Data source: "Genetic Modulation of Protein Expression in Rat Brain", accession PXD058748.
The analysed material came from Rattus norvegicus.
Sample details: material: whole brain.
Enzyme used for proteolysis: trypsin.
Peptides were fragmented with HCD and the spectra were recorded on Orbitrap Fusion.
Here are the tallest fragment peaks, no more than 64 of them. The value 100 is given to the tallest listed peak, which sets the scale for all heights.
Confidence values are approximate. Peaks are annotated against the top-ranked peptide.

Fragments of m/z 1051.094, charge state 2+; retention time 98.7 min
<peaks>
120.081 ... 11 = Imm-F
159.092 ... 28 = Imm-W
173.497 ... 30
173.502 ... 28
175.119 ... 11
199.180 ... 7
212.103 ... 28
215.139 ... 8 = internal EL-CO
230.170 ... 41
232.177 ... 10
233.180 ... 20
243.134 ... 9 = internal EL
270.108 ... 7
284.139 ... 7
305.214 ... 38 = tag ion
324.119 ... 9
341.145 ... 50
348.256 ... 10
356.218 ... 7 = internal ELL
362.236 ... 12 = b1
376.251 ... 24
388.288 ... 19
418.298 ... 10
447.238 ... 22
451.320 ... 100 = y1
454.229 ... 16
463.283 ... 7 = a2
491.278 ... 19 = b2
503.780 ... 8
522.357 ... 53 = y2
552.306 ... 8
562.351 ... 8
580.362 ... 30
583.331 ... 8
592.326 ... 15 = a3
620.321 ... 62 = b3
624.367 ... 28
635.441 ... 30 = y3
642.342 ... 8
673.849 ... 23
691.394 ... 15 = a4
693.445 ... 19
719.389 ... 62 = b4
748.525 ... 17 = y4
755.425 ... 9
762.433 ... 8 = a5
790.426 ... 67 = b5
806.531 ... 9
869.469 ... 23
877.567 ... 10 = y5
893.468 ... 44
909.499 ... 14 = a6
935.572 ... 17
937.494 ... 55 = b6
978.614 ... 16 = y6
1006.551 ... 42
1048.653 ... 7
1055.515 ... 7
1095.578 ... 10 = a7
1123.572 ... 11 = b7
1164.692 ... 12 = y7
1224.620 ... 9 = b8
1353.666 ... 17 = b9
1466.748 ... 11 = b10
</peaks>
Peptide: [TMTpro]-GEEVAFWTELLAK[TMTpro] (confidence 0.99)
PTMs: a TMTpro tag on the N-terminus and a TMTpro tag on K13 | Molecular formula: C86[13C]14H155N17[15N]4O27 | Calculated mass: 2100.1752 Da | Intensity explained: 53% | Cleavages seen: 12 of 12 | Neutral mass: 2100.173 Da | Order not fixed by the main ion series: none